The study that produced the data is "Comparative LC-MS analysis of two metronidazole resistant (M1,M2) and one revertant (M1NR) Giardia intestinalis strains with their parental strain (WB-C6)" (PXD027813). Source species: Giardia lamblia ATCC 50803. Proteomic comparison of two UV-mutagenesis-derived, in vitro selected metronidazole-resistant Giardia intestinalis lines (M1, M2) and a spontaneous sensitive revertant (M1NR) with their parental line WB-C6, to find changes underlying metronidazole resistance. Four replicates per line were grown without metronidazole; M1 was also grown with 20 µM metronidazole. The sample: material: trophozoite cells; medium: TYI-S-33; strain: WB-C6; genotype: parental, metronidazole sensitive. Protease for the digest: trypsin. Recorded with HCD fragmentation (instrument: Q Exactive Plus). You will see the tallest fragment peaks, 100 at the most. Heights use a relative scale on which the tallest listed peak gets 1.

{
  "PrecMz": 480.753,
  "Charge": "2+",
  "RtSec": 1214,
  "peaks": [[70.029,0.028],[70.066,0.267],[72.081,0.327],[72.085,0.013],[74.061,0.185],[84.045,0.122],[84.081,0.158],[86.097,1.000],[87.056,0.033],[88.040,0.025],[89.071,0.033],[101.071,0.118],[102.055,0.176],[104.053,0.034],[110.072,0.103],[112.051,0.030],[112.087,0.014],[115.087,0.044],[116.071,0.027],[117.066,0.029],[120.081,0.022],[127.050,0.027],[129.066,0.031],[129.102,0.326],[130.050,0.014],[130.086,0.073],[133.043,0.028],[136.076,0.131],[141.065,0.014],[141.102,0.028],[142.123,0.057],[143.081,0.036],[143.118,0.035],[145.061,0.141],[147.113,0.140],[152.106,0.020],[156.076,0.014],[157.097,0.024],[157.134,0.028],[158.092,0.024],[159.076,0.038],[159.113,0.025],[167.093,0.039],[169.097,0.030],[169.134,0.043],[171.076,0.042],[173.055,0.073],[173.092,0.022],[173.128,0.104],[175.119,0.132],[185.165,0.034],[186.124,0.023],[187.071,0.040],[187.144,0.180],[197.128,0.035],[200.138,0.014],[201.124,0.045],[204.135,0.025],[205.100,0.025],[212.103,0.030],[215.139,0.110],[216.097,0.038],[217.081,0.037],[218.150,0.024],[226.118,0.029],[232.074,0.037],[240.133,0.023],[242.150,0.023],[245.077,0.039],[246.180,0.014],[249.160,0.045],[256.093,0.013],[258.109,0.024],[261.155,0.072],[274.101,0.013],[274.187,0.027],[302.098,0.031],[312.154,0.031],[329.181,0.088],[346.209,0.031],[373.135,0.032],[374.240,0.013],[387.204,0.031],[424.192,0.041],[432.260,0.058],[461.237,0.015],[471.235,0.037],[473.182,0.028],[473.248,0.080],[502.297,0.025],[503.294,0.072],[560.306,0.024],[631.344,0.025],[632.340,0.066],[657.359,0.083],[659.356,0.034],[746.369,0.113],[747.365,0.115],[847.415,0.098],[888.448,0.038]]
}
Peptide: LTDEQLNK
Confidence: secure, 99%
PTMs: none
Formula: C40H69N11O16
Theoretical neutral mass: 959.4924 Da
Share of listed intensity explained: 46%
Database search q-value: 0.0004
Protein's organism: Giardia intestinalis
Observed mass: 959.491 Da
Assigned peaks:
- 74.06: immonium T
- 84.05: immonium E-H2O
- 84.08: immonium K-NH3
- 86.10: immonium L/I
- 87.06: immonium N
- 88.04: immonium D
- 101.07: immonium Q
- 102.06: immonium E
- 129.10: y1-H2O
- 130.09: y1-NH3
- 147.11: y1
- 187.14: a2
- 197.13: b2-H2O
- 215.14: b2
- 261.16: y2
- 312.15: b3-H2O
- 373.14: int DEQ
- 374.24: y3
- 502.30: y4
- 631.34: y5
- 746.37: y6
- 847.42: y7